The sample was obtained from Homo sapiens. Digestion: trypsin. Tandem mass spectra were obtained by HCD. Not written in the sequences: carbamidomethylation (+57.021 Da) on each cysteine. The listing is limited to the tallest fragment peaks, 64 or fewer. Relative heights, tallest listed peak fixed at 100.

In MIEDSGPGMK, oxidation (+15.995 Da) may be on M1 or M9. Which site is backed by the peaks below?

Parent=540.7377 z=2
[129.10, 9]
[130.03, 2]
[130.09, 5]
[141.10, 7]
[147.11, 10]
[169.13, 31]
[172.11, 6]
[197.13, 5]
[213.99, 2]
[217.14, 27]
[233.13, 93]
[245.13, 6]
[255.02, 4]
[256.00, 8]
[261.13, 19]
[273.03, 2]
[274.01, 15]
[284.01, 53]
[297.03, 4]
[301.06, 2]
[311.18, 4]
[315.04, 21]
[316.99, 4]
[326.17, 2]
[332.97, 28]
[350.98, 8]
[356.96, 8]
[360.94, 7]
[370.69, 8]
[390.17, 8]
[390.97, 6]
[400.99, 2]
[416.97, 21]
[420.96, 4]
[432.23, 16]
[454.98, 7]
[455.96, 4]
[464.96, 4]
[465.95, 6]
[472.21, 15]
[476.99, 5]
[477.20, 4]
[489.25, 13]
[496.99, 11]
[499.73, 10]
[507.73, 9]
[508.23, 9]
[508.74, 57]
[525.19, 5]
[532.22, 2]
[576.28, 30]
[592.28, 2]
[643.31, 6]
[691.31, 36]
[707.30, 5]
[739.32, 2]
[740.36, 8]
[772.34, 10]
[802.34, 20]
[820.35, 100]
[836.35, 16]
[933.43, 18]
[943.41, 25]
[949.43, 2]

The modification is on M1: M(ox)IEDSGPGMK. The fragment evidence, y6 at 576.28, y7 at 691.31 and y8 at 820.35, agrees with M1 but not with M9.

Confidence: 0.99
Explained peaks:
* 147.11 = y1
* 432.23 = y4
* 489.25 = y5
* 245.13 = y5 2+
* 576.28 = y6
* 691.31 = y7
* 820.35 = y8
* 933.43 = y9
* 261.13 = b2
* 390.17 = b3
* 129.10 = y1-H2O
* 130.09 = y1-NH3
* 802.34 = y8-H2O
* 197.13 = b2-CH4SO
* 326.17 = b3-CH4SO
* 739.32 = b8-CH4SO
* 233.13 = a2
* 508.74 = prec-CH4SO 2+
* 532.22 = prec-NH3 2+